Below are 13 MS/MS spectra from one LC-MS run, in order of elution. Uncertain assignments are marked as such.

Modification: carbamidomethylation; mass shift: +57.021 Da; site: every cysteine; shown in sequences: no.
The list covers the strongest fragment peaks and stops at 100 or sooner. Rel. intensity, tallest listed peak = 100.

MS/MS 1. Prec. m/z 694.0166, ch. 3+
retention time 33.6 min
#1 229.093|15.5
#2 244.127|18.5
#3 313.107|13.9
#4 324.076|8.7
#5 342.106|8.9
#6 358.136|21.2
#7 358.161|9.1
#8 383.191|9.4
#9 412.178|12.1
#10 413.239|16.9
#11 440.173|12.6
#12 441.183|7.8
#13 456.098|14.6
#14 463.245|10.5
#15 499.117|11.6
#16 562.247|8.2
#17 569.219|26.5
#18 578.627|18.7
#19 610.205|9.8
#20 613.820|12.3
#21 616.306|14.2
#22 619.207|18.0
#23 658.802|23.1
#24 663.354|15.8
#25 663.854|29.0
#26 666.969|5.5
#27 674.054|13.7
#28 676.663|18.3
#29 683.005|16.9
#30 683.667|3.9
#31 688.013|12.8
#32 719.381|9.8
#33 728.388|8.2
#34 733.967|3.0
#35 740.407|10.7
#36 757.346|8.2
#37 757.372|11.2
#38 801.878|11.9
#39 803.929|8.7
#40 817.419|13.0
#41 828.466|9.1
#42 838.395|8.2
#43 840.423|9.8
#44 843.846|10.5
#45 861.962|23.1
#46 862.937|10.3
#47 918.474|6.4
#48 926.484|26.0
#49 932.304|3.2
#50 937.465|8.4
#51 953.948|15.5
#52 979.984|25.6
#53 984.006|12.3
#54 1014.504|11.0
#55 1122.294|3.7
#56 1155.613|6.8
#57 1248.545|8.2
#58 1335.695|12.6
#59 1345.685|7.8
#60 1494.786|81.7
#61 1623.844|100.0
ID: NNEVEGIVTQNGDKIHANK (0.90)
Peak annotations: b(2) at 229.093, y(2)-NH3 at 244.127, b(3) at 358.136, internal-EVE at 358.161, b(4)-NH3 at 440.173, b(5)-NH3 at 569.219, parent-H2O³⁺ at 688.013, b(8)-NH3 at 838.395, y(16)²⁺ at 861.962, y(17)²⁺ at 926.484, y(14) at 1494.786, y(15) at 1623.844

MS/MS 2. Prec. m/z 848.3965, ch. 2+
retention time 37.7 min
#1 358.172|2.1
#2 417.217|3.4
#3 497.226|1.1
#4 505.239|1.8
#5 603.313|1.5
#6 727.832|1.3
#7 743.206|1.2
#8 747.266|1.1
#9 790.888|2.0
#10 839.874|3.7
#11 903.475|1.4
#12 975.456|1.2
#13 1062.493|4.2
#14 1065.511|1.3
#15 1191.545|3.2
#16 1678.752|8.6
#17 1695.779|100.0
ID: DKNFECGIESVGNAR (0.90)
Peak annotations: b(3) at 358.172, y(4) at 417.217, b(4) at 505.239, y(6) at 603.313, y(14)²⁺ at 790.888, parent-NH3²⁺ at 839.874, y(10) at 1062.493, y(11) at 1191.545, parent at 1695.779

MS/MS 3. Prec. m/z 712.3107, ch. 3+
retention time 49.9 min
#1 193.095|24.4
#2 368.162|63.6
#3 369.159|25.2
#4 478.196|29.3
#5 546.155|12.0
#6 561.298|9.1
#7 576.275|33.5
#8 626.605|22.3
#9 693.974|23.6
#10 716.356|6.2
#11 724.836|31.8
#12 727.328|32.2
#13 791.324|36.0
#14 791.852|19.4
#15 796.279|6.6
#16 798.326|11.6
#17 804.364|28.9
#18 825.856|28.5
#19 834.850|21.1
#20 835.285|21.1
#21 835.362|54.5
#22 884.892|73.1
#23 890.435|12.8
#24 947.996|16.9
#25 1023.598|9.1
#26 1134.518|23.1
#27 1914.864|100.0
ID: GYFVSEDDADFDNVKNGDK (0.90)
Peak annotations: a(2) at 193.095, b(3) at 368.162, y(5) at 561.298, y(10)²⁺ at 576.275, y(14)²⁺ at 791.324, b(7) at 798.326, y(15)-H2O²⁺ at 825.856, y(15)²⁺ at 834.850, y(10)-NH3 at 1134.518, y(17) at 1914.864

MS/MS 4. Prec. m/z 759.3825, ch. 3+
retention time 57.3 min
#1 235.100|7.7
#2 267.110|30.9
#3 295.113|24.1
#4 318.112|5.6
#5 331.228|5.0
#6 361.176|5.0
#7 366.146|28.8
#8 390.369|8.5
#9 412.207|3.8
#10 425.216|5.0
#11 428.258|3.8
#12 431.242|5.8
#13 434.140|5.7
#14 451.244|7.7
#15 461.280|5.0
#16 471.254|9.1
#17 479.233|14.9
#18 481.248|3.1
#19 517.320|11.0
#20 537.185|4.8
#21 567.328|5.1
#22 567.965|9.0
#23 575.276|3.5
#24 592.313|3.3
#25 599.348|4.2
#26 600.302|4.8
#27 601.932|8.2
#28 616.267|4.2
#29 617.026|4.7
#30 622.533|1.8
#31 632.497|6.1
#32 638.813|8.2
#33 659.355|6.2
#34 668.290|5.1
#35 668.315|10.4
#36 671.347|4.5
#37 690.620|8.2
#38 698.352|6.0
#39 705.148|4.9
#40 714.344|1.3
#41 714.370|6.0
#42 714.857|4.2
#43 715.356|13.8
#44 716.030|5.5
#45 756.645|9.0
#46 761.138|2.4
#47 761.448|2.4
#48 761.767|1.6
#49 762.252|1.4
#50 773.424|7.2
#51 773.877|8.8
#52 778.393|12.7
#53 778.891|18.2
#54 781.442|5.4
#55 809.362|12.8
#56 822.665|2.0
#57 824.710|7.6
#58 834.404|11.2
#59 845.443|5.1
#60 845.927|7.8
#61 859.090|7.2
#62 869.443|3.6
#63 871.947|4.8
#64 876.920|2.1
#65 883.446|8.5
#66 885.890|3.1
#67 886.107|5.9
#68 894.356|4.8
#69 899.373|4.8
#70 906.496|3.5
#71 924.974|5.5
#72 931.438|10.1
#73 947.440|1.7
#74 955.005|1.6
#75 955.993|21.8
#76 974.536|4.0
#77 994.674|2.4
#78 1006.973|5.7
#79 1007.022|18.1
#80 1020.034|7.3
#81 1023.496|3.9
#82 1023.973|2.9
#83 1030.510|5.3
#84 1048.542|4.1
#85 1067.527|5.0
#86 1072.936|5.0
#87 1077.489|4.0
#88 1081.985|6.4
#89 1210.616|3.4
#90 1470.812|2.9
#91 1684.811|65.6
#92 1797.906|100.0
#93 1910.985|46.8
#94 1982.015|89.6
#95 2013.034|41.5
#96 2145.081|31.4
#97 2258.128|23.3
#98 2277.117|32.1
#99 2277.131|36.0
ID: MYALLEQSNERPPSAEEIAK (0.90)
Peak annotations: b(2) at 295.113, y(3) at 331.228, b(3) at 366.146, y(9)²⁺ at 471.254, b(4) at 479.233, b(5) at 592.313, b(11)²⁺ at 668.315, y(13)²⁺ at 714.370, y(14)²⁺ at 778.393, y(14)²⁺ M+1 at 778.891, y(15)-NH3²⁺ at 834.404, y(17)²⁺ at 955.993, y(15) at 1684.811, y(16) at 1797.906, y(17) at 1910.985, y(18) at 1982.015, y(19) at 2145.081

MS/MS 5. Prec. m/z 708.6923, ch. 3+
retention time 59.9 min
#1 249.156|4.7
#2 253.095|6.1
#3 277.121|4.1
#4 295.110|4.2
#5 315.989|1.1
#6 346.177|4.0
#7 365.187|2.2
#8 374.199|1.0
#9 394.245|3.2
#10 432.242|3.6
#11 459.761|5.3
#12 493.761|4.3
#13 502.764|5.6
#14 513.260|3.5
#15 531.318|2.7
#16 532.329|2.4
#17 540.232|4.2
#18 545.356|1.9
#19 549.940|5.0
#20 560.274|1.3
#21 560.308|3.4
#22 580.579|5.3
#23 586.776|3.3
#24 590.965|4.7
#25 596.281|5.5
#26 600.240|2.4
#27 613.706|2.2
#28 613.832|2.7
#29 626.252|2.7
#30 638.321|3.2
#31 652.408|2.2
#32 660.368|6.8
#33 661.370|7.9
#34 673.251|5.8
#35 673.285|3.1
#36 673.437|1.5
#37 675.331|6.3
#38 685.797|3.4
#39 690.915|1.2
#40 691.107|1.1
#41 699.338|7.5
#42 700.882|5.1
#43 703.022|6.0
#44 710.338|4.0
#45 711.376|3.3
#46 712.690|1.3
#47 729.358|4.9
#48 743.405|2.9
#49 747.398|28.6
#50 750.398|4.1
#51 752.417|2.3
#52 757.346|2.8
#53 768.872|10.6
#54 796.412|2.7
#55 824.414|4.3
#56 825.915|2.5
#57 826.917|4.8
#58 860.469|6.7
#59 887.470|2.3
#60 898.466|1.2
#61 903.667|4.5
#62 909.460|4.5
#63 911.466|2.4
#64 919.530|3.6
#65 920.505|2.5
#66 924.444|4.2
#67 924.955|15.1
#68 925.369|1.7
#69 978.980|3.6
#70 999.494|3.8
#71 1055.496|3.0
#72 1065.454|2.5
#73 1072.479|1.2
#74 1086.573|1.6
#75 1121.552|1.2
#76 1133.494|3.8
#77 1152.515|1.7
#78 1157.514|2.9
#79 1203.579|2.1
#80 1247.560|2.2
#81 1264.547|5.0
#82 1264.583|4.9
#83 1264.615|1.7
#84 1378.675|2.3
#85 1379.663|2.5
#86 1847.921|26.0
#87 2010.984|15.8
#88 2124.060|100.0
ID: LYSILHDYDSGISEVEKR (0.99)
Peak annotations: a(2) at 249.156, b(3)-H2O at 346.177, y(6)²⁺ at 374.199, y(9)-H2O²⁺ at 493.761, y(9)²⁺ at 502.764, y(4) at 531.318, y(5) at 660.368, y(12)²⁺ at 699.338, parent-NH3³⁺ at 703.022, y(6) at 747.398, y(14)²⁺ at 824.414, y(7) at 860.469, y(16)²⁺ at 924.444, b(11) at 1264.583, y(11)-H2O at 1264.615, y(12)-H2O at 1379.663, y(16) at 1847.921, y(17) at 2010.984, parent at 2124.060

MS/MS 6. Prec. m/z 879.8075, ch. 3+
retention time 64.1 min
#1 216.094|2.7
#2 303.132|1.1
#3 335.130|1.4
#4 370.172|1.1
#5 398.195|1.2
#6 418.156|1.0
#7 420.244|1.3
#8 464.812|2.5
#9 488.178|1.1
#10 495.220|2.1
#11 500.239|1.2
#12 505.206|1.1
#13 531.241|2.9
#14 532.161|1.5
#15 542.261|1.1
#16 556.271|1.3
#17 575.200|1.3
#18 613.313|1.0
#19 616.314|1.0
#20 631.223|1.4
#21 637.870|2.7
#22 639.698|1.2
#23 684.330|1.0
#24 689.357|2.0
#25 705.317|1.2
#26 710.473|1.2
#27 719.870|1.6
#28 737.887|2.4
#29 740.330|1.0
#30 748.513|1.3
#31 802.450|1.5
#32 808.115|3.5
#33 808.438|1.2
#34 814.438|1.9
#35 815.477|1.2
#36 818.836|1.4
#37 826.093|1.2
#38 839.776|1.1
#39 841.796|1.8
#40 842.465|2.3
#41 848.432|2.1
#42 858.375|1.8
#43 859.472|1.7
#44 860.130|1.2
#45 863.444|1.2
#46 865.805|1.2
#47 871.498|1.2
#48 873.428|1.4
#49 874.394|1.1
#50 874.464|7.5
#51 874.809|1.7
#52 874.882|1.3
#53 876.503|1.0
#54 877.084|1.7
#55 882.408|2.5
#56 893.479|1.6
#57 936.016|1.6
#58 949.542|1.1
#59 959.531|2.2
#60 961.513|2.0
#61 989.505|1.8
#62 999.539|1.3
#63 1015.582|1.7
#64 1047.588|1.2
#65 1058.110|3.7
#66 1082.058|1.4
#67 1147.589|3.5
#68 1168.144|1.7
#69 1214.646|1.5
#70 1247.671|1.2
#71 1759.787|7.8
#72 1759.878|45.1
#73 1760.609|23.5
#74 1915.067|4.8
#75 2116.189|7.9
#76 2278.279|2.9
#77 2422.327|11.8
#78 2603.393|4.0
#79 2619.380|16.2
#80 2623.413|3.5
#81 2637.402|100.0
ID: NTSGYSIGVEKVEETDKNIIITVK (0.90)
Peak annotations: b(2) at 216.094, b(3) at 303.132, y(8)²⁺ at 464.812, b(5)-H2O at 505.206, b(7)-H2O at 705.317, y(22)³⁺ at 808.115, y(14)²⁺ at 815.477, y(23)³⁺ at 841.796, y(15)-NH3²⁺ at 871.498, y(17)-NH3²⁺ at 949.542, y(19)²⁺ at 1058.110, y(21)²⁺ at 1168.144, y(17) at 1915.067, y(20) at 2278.279, y(22) at 2422.327, parent at 2637.402

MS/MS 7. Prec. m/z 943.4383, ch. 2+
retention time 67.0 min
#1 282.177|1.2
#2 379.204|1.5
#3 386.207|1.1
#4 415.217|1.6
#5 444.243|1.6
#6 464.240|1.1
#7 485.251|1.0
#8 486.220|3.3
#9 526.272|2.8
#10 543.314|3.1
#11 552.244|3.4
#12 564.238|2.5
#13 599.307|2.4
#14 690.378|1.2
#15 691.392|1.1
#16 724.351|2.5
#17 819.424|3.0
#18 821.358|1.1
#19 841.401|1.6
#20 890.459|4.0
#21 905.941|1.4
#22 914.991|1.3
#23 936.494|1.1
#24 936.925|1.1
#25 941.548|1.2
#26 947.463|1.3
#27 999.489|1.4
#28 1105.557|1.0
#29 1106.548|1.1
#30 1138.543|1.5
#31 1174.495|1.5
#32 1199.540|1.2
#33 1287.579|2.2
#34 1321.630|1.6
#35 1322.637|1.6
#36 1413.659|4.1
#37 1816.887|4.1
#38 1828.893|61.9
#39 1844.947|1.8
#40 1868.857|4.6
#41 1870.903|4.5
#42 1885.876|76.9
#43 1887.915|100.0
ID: NIEEILTDHAWCEQK (0.90)
Peak annotations: y(3)-H2O at 386.207, b(4) at 486.220, b(5) at 599.307, y(6) at 821.358, y(9) at 1174.495, y(10) at 1287.579, b(11) at 1322.637, parent at 1885.876

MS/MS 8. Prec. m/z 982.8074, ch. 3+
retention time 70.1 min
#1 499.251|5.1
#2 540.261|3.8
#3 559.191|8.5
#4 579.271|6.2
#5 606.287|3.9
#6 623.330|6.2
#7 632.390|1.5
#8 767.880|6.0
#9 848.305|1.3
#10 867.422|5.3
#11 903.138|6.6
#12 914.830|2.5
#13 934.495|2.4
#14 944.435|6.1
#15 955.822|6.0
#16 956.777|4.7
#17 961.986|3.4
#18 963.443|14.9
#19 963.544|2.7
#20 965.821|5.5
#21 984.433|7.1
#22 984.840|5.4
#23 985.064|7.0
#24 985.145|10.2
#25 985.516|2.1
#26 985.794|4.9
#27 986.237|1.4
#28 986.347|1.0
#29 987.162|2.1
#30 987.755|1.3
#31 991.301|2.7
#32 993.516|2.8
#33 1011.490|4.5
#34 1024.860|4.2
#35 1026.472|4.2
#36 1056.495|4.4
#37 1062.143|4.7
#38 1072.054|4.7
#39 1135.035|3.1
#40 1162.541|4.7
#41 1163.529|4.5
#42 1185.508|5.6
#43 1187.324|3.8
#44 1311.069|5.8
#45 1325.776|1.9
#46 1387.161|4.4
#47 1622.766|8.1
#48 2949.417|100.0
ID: VLICHGADDPFVPKEEITSFQQEMR (0.60)
Peak annotations: b(5) at 623.330, b(9)-H2O at 963.443, b(18)²⁺ at 1011.490, y(8) at 1026.472, y(20)²⁺ at 1162.541, y(22)²⁺ at 1311.069, y(13) at 1622.766

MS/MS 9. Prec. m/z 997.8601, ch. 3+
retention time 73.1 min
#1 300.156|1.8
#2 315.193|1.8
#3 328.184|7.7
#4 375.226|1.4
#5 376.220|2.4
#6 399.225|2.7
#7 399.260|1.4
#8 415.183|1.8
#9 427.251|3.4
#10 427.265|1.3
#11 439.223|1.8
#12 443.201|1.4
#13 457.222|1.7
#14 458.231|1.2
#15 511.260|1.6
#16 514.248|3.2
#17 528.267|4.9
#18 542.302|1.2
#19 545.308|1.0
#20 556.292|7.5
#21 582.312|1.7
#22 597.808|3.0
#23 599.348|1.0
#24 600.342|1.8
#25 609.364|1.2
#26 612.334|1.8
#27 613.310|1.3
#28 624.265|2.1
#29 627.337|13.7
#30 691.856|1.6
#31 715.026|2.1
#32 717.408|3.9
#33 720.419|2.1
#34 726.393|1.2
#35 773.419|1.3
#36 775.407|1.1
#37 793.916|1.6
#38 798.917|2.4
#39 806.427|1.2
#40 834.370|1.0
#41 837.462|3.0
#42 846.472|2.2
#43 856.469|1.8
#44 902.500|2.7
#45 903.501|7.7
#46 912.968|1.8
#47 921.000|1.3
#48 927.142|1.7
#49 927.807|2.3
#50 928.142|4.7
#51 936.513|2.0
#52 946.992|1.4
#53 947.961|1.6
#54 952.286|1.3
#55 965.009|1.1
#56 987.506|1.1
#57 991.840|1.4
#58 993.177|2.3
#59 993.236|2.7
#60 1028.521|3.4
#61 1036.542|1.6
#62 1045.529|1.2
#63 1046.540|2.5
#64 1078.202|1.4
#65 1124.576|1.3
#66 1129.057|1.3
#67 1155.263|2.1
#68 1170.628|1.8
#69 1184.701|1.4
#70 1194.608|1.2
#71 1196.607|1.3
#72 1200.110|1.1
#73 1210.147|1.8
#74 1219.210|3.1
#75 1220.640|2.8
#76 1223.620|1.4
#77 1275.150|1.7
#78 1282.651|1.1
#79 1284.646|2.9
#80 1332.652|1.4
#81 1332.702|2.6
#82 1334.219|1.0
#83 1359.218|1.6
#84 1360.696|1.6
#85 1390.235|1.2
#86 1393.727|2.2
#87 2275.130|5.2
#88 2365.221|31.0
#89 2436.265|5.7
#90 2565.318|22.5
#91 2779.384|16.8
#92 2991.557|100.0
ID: VLDVEAPLVYAPSKEVSYEGQGLTAVEK (0.99)
Peak annotations: internal-VEA at 300.156, b(3) at 328.184, y(3) at 375.226, internal-LVY at 376.220, a(4) at 399.260, internal-DVEA at 415.183, b(4) at 427.251, b(5) at 556.292, y(11)²⁺ at 597.808, b(6) at 627.337, y(7) at 717.408, b(15)²⁺ at 806.427, b(8) at 837.462, y(9) at 902.500, y(26)³⁺ at 927.142, y(18)²⁺ at 946.992, parent-H2O³⁺ at 991.840, y(19)²⁺ at 1028.521, b(19)-H2O²⁺ at 1036.542, b(19)²⁺ at 1045.529, b(21)-H2O²⁺ at 1129.057, b(11) at 1170.628, y(11) at 1194.608, y(23)-NH3²⁺ at 1210.147, y(25)²⁺ at 1332.702, b(21) at 2275.130, y(22) at 2365.221, y(23) at 2436.265, y(24) at 2565.318, y(26) at 2779.384, parent at 2991.557

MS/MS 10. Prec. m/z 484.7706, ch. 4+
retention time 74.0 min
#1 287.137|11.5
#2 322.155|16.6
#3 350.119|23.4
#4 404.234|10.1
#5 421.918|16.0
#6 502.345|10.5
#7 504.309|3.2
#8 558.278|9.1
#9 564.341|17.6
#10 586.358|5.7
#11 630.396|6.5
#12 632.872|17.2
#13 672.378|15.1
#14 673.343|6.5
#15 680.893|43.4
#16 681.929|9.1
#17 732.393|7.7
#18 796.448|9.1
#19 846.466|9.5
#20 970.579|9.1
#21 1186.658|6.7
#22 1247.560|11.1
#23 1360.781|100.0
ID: IMSMLPHRPPFLLIDR (0.90)
Peak annotations: internal-MSM at 350.119, y(10)³⁺ at 421.918, b(5)-H2O at 558.278, y(11)-NH3²⁺ at 672.378, b(6) at 673.343, y(11)²⁺ at 680.893, internal-PHRPPF at 732.393, y(14)²⁺ at 846.466, y(8) at 970.579, y(11) at 1360.781

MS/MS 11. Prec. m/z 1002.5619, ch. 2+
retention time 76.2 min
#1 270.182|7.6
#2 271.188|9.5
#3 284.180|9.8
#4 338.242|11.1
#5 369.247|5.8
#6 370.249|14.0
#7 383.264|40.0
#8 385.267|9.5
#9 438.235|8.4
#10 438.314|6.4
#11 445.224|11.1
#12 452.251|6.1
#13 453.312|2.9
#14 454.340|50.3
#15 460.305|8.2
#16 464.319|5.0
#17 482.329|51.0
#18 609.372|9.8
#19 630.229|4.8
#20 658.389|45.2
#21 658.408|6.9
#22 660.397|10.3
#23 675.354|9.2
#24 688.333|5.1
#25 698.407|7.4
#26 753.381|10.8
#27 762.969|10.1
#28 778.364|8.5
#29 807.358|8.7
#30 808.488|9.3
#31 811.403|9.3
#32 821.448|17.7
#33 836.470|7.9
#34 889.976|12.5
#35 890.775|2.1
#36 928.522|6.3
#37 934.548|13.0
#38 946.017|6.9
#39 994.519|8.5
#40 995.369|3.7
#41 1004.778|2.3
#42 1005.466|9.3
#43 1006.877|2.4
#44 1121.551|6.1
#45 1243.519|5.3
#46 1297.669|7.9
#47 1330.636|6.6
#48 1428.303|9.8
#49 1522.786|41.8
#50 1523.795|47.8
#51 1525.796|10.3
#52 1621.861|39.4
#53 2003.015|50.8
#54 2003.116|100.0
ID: IIGVVPQEYALYPTLTAR (0.90)
Peak annotations: internal-IGV at 270.182, internal-IGVV at 369.247, b(4) at 383.264, a(5) at 454.340, b(5)-H2O at 464.319, b(5) at 482.329, y(6) at 658.389, y(13)-NH3²⁺ at 753.381, y(7) at 821.448, y(8) at 934.548, y(17)²⁺ at 946.017, y(11) at 1297.669, y(13) at 1522.786, y(13) M+1 at 1523.795, y(14) at 1621.861

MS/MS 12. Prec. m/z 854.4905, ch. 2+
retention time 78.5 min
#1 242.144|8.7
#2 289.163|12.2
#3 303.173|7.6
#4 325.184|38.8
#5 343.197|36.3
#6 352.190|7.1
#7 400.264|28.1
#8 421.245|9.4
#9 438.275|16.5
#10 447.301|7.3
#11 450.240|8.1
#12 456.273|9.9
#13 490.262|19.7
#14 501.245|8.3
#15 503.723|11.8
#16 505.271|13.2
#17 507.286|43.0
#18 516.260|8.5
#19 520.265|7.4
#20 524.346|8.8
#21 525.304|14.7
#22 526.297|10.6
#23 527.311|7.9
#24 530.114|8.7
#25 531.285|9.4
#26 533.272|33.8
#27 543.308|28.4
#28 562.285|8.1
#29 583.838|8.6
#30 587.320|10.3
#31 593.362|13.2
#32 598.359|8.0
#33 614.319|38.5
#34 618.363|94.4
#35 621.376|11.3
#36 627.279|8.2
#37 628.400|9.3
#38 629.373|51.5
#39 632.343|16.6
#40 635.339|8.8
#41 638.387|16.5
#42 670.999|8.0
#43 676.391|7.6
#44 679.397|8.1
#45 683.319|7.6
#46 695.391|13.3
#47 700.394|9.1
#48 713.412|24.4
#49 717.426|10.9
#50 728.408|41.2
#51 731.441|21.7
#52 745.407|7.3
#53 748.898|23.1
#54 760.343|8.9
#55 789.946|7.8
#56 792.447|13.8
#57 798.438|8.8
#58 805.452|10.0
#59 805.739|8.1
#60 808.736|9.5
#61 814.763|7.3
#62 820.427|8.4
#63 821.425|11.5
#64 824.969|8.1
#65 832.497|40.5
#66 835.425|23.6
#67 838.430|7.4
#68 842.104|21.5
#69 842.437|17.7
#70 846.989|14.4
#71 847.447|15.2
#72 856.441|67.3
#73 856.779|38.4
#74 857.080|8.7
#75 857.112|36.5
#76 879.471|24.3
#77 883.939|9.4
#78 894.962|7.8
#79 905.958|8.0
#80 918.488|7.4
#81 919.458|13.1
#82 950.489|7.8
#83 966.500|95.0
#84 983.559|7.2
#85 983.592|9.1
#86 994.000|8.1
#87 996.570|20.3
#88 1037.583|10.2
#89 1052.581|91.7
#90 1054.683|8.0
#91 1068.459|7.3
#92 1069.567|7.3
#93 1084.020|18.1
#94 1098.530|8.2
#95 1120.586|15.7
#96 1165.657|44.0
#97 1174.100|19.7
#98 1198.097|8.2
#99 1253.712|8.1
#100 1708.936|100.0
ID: LQTLSIGYTLPLNFK (0.99)
Peak annotations: b(3)-H2O at 325.184, b(3) at 343.197, b(4)-H2O at 438.275, b(4) at 456.273, b(5)-H2O at 525.304, b(5)-NH3 at 526.297, b(5) at 543.308, y(5) at 618.363, b(6)-H2O at 638.387, b(7) at 713.412, y(6) at 731.441, y(7) at 832.497, y(9) at 1052.581, y(10) at 1165.657

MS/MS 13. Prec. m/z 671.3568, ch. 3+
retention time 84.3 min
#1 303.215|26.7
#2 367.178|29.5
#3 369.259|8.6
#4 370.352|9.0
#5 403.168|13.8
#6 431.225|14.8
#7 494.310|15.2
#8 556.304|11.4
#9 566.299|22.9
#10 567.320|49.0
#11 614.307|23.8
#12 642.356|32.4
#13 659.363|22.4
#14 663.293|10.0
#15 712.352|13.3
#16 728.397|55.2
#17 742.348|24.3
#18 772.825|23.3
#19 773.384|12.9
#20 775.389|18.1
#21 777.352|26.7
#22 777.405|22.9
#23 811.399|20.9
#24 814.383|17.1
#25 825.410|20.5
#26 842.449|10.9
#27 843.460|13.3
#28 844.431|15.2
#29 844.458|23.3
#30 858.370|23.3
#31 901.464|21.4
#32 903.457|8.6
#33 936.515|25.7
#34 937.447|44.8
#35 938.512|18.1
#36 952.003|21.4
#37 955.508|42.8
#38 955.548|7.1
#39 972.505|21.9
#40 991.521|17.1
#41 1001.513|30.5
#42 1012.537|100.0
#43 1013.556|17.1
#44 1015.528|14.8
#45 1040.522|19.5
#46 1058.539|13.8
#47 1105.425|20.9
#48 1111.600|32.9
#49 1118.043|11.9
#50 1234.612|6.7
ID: AALKEEMQVGINAYALYK (0.45) / AALKEEMQVGLNAYALYK (0.45)
These differ only by I and L, which have the same mass.
Peak annotations (top candidate): y(10)²⁺ at 556.304, b(6) at 642.356, y(6) at 728.397, b(7) at 773.384, y(7)-NH3 at 825.410, y(7) at 842.449, y(8)-NH3 at 938.512, y(8) at 955.508, y(9) at 1012.537, b(10)-NH3 at 1040.522, y(10) at 1111.600

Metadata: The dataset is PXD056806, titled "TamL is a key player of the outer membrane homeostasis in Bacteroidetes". The sample was obtained from Flavobacterium johnsoniae. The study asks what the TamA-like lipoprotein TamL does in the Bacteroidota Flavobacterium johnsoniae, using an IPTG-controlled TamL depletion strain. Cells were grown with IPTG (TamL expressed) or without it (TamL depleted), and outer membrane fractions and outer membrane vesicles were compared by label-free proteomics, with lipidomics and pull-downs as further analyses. The sample: medium: CYE medium. enzyme=trypsin. Instrument: timsTOF Pro.